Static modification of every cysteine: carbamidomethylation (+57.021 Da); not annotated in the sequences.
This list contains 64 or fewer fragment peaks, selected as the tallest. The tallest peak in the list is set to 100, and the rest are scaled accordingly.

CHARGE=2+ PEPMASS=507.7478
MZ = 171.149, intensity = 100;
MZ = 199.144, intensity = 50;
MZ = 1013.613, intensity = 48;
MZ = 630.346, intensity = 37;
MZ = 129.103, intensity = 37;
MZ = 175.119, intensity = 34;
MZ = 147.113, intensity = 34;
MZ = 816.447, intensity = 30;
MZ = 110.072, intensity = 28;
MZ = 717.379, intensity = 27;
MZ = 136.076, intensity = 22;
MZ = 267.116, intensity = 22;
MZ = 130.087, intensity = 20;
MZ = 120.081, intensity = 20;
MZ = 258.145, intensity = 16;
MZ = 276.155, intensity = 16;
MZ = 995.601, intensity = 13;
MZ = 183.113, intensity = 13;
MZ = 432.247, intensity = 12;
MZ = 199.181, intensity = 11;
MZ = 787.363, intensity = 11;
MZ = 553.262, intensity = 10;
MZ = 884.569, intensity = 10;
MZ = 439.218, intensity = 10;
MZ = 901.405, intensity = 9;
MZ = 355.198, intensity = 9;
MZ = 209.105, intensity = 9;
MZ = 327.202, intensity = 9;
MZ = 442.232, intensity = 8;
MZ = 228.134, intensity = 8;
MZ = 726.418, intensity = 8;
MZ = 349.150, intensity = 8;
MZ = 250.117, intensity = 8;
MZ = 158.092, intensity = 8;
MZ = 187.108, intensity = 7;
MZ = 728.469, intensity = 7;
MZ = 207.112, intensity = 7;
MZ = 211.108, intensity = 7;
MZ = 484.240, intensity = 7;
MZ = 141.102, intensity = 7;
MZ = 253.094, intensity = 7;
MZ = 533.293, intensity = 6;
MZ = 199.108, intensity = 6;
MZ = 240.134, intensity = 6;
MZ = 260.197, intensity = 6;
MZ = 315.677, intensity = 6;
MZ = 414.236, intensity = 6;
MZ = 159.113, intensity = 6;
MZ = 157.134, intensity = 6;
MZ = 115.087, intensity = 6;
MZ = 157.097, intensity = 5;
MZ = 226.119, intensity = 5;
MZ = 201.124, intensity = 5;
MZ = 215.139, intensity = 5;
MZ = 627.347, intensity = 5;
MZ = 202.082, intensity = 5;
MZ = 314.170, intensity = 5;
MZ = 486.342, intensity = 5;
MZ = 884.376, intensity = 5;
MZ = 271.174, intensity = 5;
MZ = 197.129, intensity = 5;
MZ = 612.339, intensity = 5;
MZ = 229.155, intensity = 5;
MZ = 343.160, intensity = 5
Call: INSFNYEK
Reliability: 99%
Modifications: none; Calculated monoisotopic mass: 1013.4818 Da; Precursor mass error: -0.8 ppm; Intensity explained: 26%; Order taken from the database: S3-F4
Annotation:
imm(F) 120.081
y1-H2O 129.103
y1-NH3 130.087
imm(Y) 136.076
y1 147.113
b2-NH3 211.108
b2 228.134
y2-H2O 258.145
y2 276.155
int(NSF) 349.150
y3 439.218
y4 553.262
y6 787.363
y7-NH3 884.376
y7 901.405

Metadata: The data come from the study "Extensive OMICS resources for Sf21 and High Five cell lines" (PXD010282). The study covers Spodoptera frugiperda and Trichoplusia ni. Sample conditions: strain: Sf21; material: cells; extract: tryptic peptides, high pH reversed-phase prefractionated; method: MaxQuant Andromeda peak list, HCD FTMS. Proteolysis was carried out with trypsin. Note that fragments of known charge are reported as if singly charged.